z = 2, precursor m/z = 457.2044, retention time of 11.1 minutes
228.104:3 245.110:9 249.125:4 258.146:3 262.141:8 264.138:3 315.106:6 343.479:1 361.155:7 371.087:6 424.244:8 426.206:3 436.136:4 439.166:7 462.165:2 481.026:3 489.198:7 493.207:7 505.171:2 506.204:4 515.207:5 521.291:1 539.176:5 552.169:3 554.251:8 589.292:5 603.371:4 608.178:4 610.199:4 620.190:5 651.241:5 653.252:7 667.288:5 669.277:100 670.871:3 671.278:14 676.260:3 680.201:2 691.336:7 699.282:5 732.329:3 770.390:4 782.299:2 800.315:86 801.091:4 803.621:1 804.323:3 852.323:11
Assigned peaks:
245.110 → y2-NH3
262.141 → y2
489.198 → b4
554.251 → y4
669.277 → y5
782.299 → y6-H2O
800.315 → y6
Top candidate: LMDEYDK
P(correct): 0.99
Other possibilities: none close
PTMs: none | Elemental formula: C39H60N8O15S | Precursor error: +4.8 ppm | Explained intensity: 54% | Species: Phytophthora nicotianae | Observed mass: 912.394 Da

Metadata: Sample from Phytophthora nicotianae. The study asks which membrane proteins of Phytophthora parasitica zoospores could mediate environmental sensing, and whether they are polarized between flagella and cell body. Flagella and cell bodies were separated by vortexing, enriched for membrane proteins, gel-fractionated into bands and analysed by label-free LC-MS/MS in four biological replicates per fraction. Conditions of this sample: material: zoospore flagella membrane fraction; time: zoospore stage; medium: V8 liquid medium, then 2% water agar for 7 days, zoospores released in water; extract: membrane-enriched (Mem-PER), SDS-PAGE gel band in-gel tryptic digest. Protease: trypsin. The measurements were made on timsTOF Pro.